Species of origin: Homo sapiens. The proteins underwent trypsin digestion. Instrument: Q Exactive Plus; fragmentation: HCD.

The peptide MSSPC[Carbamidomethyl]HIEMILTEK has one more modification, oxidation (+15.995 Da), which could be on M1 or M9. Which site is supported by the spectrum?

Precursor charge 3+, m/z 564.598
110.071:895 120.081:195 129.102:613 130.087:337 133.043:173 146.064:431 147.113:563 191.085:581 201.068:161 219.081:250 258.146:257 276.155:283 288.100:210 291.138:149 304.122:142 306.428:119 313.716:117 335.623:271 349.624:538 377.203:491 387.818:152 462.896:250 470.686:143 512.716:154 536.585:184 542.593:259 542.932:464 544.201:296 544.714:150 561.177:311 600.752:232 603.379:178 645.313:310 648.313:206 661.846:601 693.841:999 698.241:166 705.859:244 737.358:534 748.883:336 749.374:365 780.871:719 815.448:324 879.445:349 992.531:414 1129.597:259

The peptide is MSSPC[Carbamidomethyl]HIEM[Oxidation]ILTEK; the site is M9. A modification at M9 accounts for y11++ at 693.841, y12++ at 737.358 and y13++ at 780.871, whereas one at M1 does not.

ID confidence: 99%
What each peak is: 110.071: imm(H), 129.102: y1-H2O, 130.087: y1-NH3, 133.043: imm(C(cam)), 147.113: y1, 191.085: a2, 201.068: b2-H2O, 219.081: b2, 258.146: y2-H2O, 276.155: y2, 288.100: b3-H2O, 377.203: y3, 462.896: y11+++, 603.379: y5, 645.313: y10++, 661.846: y11-CH4SO++, 693.841: y11++, 737.358: y12++, 780.871: y13++, 815.448: y7-CH4SO, 879.445: y7, 992.531: y8, 1129.597: y9